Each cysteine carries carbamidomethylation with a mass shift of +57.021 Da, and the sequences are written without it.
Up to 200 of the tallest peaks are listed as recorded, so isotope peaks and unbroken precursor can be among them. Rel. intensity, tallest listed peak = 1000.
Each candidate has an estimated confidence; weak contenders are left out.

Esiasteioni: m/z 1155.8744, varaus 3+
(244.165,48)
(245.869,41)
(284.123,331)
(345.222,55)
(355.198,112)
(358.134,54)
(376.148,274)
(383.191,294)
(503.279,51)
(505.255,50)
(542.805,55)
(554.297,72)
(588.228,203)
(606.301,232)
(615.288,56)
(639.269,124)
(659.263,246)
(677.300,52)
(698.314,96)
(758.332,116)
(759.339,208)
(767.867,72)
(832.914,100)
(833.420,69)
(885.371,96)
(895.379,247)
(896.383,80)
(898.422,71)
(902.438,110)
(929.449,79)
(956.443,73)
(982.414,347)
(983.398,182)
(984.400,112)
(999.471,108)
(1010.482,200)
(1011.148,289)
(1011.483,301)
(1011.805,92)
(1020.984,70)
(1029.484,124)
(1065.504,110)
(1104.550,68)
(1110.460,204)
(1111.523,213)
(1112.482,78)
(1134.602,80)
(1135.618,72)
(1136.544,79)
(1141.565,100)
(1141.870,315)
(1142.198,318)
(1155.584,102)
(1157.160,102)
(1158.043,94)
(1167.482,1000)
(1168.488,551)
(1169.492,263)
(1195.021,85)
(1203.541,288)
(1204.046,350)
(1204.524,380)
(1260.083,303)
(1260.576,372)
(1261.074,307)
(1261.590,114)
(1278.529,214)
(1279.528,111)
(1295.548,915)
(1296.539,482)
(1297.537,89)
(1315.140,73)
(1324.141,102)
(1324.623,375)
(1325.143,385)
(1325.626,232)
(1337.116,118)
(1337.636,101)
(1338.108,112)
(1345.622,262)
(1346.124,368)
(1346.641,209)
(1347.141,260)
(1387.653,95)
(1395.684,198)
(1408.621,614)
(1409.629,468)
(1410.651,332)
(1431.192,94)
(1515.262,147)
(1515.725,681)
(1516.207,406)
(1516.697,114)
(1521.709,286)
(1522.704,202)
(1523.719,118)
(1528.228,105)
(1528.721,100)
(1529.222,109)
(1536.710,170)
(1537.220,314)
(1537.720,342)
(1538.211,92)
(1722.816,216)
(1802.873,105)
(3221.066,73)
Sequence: ETYPDAVK[+43.0058]ICNICHSLLIQGQSCETCGIR (very high)
PTMs: carbamylation on K8 | Theoretical neutral mass: 3464.5945 Da | Error: +2.0 ppm | Intensity explained: 54% | Bonds covered: 14 of 28 | Observed mass: 3464.601 Da | Stretches of unproven order: E1-Y3, P4-V7, C10-L16, C23-E24, G27-R29
Ion assignments: 345.222: y3, 505.255: y4, 606.301: y5, 895.379: y7, 982.414: y8, 1110.460: y9, 1167.482: y10, 1295.548: y11, 1408.621: y12, 1521.709: y13, 1203.541: y20^2+, 1260.083: y21^2+, 1345.622: y22^2+, 1536.710: y26^2+, 1029.484: b17^2+, 1278.529: y11-NH3, 639.269: y11-H2O^2+, 1195.021: y20-NH3^2+, 1337.116: y22-NH3^2+, 1528.228: y26-NH3^2+, 376.148: b3-H2O, 588.228: b5-H2O, 659.263: b6-H2O, 758.332: b7-H2O, 929.449: b8-H2O, 1020.984: b17-NH3^2+, 1141.565: b19-NH3^2+, 284.123: internal PDA, 383.191: internal PDAV, 896.383: y7 iso1, 1168.488: y10 iso1, 1169.492: y10 iso2, 1204.046: y20^2+ iso1, 1260.576: y21^2+ iso1, 1261.074: y21^2+ iso2, 1279.528: y11-NH3 iso1, 1346.124: y22^2+ iso1, 1409.629: y12 iso1, 1522.704: y13 iso1, 1523.719: y13 iso2, 1528.721: y26-NH3^2+ iso1, 1529.222: y26-NH3^2+ iso2, 1537.220: y26^2+ iso1, 1537.720: y26^2+ iso2, 1538.211: y26^2+ iso3

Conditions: The sample under study is from Homo sapiens. Proteolysis: trypsin. Fragmentation mode: HCD.